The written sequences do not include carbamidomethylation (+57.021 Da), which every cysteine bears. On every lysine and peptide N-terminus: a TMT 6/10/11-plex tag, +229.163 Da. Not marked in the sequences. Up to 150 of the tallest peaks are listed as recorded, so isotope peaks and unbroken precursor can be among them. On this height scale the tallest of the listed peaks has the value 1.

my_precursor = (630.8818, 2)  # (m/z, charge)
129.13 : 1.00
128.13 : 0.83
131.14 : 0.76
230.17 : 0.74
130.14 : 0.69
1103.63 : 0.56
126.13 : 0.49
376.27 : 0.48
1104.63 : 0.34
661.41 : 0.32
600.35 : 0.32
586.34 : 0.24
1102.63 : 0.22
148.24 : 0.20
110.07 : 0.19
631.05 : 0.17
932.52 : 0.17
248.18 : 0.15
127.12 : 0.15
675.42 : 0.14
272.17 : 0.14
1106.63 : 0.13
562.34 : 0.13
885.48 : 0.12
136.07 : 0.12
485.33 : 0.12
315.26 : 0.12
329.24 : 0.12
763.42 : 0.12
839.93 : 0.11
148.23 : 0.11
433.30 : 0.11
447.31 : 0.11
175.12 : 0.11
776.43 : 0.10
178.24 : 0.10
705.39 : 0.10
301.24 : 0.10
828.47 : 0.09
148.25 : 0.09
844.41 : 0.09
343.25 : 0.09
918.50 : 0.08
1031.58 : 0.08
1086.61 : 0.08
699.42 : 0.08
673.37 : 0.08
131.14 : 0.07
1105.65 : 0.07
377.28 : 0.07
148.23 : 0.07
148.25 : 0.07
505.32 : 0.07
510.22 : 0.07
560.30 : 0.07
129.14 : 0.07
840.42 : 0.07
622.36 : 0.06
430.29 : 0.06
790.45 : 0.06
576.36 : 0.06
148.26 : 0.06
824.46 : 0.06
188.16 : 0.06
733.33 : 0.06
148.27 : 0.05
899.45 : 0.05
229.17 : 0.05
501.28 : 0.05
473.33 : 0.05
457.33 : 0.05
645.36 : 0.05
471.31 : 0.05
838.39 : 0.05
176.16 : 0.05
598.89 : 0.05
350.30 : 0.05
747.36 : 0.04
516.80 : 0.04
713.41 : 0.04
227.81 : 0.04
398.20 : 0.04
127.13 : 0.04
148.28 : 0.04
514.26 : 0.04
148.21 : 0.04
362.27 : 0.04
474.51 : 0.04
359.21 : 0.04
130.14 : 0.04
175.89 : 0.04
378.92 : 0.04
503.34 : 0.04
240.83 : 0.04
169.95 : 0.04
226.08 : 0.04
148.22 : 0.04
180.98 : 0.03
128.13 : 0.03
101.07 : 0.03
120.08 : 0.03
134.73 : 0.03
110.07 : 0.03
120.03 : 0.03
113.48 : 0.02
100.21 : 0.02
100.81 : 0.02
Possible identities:
1. LQDIEGK [99%]
Modified residues: only the fixed ones | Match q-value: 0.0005 | Organism: Felis catus | Neutral mass: 1259.749 Da | Order taken from the database: none
Marked peaks:
Imm-Q	101.07
reporter ion	126.13
reporter ion	127.12
reporter ion	127.13
reporter ion	128.13
reporter ion	128.13
reporter ion	129.13
reporter ion	129.14
reporter ion	130.14
reporter ion	130.14
reporter ion	131.14
reporter ion	131.14
intact tag	230.17
a1	315.26
b1	343.25
y1	376.27
y1 13C	377.28
y2	433.30
b2	471.31
y3	562.34
b3	586.34
prec-17^2+	622.36
y4	675.42
b4	699.42
y5	790.45
b5	828.47
b6	885.48
y6	918.50

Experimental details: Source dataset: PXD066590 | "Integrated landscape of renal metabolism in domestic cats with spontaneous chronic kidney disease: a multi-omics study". Source organism: Felis catus. Enzyme used for proteolysis: trypsin. Spectra were acquired on Orbitrap Fusion Lumos.